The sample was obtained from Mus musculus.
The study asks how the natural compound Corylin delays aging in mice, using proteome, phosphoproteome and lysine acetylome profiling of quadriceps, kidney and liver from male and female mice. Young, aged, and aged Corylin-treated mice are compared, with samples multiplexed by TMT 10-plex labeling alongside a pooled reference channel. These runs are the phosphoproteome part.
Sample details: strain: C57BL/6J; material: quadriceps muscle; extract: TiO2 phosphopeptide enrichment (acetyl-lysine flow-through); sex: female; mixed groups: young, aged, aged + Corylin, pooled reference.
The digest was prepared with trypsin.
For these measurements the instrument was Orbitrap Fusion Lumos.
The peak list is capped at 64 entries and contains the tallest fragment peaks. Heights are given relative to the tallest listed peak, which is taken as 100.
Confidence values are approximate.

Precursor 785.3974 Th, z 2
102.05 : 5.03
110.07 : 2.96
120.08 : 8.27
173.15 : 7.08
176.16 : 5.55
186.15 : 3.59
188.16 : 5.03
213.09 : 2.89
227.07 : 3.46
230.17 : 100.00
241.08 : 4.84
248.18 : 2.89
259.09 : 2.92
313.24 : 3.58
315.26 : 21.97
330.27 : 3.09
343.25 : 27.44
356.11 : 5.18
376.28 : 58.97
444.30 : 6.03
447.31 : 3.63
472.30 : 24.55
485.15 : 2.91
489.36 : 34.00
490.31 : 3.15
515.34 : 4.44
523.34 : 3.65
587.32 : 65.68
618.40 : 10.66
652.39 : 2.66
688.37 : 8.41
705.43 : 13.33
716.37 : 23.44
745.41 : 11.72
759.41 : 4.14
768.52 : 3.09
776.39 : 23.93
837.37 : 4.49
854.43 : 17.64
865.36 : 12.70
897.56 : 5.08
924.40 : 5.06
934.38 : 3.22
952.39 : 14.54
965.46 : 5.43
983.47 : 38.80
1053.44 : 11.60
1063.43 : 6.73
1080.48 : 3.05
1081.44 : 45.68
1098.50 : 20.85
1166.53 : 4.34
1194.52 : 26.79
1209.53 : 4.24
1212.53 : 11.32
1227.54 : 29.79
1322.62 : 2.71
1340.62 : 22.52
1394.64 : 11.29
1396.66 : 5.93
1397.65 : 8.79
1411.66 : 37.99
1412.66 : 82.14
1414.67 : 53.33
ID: [TMT6plex]-LEDEC[Methylthio]SELK[TMT6plex]
ID confidence: high, 99%
Modifications: a TMT 6/10/11-plex tag on the N-terminus, methylthio (MMTS) blocking on C5 and a TMT 6/10/11-plex tag on K9
Theoretical neutral mass: 1568.7832 Da
Precursor mass error: -1.9 ppm
Explained intensity: 66%
Bonds covered: 8 of 8
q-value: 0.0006
Observed mass: 1568.780 Da
Stretches of unproven order: none
Peaks accounted for: {"y1": 376.28, "y2": 489.36, "y3": 618.40, "y4": 705.43, "y5": 854.43, "y6": 983.47, "y7": 1098.50, "y8": 1227.54, "b1": 343.25, "b2": 472.30, "b3": 587.32, "b4": 716.37, "b5": 865.36, "b6": 952.39, "b7": 1081.44, "b8": 1194.52, "y6-H2O": 965.46, "y7-H2O": 1080.48, "y8-H2O": 1209.53, "b6-H2O": 934.38, "b7-H2O": 1063.43, "a1": 315.26, "a2": 444.30, "a4": 688.37, "a5": 837.37, "a6": 924.40, "a7": 1053.44, "a8": 1166.53, "precursor-H2O++": 776.39, "Imm-E": 102.05, "cleaved tag": 230.17}